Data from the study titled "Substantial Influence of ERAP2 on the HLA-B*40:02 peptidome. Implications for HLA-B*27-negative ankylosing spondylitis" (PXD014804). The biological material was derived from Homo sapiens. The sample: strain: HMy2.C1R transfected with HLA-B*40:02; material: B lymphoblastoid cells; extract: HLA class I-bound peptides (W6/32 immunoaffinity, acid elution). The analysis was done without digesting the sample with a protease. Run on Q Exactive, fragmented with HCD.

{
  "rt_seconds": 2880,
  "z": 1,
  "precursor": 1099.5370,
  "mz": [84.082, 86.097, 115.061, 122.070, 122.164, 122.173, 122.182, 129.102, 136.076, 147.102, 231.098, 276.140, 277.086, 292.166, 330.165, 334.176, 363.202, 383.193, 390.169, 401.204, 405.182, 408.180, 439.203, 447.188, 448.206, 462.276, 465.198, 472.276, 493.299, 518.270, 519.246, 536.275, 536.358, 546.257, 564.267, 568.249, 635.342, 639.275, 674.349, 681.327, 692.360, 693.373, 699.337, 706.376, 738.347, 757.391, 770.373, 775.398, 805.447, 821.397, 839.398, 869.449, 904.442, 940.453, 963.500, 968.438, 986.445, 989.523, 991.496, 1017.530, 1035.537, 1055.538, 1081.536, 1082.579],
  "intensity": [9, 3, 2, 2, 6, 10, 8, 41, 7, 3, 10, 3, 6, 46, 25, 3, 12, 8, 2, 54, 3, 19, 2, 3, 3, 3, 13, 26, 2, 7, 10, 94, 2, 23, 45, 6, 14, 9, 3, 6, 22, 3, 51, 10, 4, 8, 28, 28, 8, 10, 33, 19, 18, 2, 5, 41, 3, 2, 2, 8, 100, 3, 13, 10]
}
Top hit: TEVAYKM[Oxidation]EL - very strong, 99%
Modified residues: oxidation on M7
Precursor mass error: +2.7 ppm
Share of listed intensity explained: 81%
Backbone bonds with an ion: 7 of 8
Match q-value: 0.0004
Organism: Homo sapiens
Neutral mass: 1098.530 Da
Order taken from the database: T1-E2
Fragment assignments: prec-CH4SO+ 1035.537; y4+ 536.275; b4+ 401.204; y5+ 699.337; int(YK) 292.166; b5+ 564.267; b8+ 968.438; b7+ 839.398; b7-CH4SO+ 775.398; y6+ 770.373; y4-CH4SO+ 472.276; b3+ 330.165; b5-H2O+ 546.257; b6+ 692.360; y3+ 408.180; y7+ 869.449; b8-CH4SO+ 904.442; y5-CH4SO+ 635.342; int(AYK) 363.202; b2+ 231.098; y4-NH3+ 519.246; y6-CH4SO+ 706.376; imm. K-NH3 84.082; b4-H2O+ 383.193; y7-CH4SO+ 805.447; imm. Y 136.076; y4-H2O+ 518.270; int(M[Oxidation]E) 277.086; y5-H2O+ 681.327; b6-H2O+ 674.349; int(KM[Oxidation]) 276.140; imm. L/I 86.097; int(VAY) 334.176; int(KM[Oxidation]E) 405.182; int(YKM[Oxidation]) 439.203; y3-H2O+ 390.169